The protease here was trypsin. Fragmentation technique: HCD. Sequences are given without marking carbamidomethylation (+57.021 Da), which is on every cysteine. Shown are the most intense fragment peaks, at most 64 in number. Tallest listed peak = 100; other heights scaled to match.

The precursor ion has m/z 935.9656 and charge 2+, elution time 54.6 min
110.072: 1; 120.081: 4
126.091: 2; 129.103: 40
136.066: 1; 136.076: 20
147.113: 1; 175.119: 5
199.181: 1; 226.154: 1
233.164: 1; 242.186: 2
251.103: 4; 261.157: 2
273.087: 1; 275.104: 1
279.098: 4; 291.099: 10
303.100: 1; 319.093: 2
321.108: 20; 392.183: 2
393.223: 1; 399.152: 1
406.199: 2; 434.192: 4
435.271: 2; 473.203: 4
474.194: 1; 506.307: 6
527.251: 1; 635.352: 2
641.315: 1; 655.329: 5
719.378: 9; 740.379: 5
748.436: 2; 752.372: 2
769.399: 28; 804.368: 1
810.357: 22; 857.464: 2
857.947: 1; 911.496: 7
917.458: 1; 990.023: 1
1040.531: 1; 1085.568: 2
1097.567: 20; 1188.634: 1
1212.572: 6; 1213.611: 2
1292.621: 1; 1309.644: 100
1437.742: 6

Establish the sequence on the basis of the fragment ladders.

The precursor appears at m/z 935.9656 with charge 2+; its neutral mass is 1869.917 Da.

y-ion ladder, read starting at the C-terminus, from H2O plus a proton (19.018):
y1 175.119: +156.101 = R
y3 393.223: +218.104 = a gap consistent with A + F
y4 506.307: +113.084 = L/I
y5 635.352: +129.045 = E
y6 748.436: +113.084 = L/I
y7 911.496: +163.060 = Y
y8 1040.531: +129.035 = E
y9 1097.567: +57.036 = G
y11 1309.644: +212.077 = a gap consistent with D + P
y12 1437.742: +128.098 = K
Spacing between the final y ion and MH+: 433.18 = a stretch that the mass alone does not identify

b ladder from the N-terminus, baseline proton = 1.007:
b? 321.108: +320.101 = a stretch that the mass alone does not identify
b? 434.192: +113.084 = L/I

From these steps alone: <320.101>LK<212.077>GEYLEL<218.104>R. I and L are not distinguished.

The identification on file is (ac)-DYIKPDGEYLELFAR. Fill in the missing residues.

The gap of 320.101 is (ac)-DY, calculated 320.101.
The gap of 212.077 is PD, calculated 212.080.
The gap of 218.104 is FA, calculated 218.106.
Peptide mass: 1869.915 Da (calculated).

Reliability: almost certain, 99%
Fragment ions:
1309.644,y11+
1097.567,y9+
136.076,immonium Y
321.108,b2+
719.378,y12++
911.496,y7+
1212.572,y10+
506.307,y4+
1437.742,y12+
175.119,y1+
655.329,y11++
120.081,immonium F
434.192,b3+
406.199,a3+
635.352,y5+
242.186,internal-IK
748.436,y6+
393.223,y3+
399.152,internal-PDGE
1292.621,y11-NH3+
1040.531,y8+
226.154,internal-KP
303.100,b2-H2O+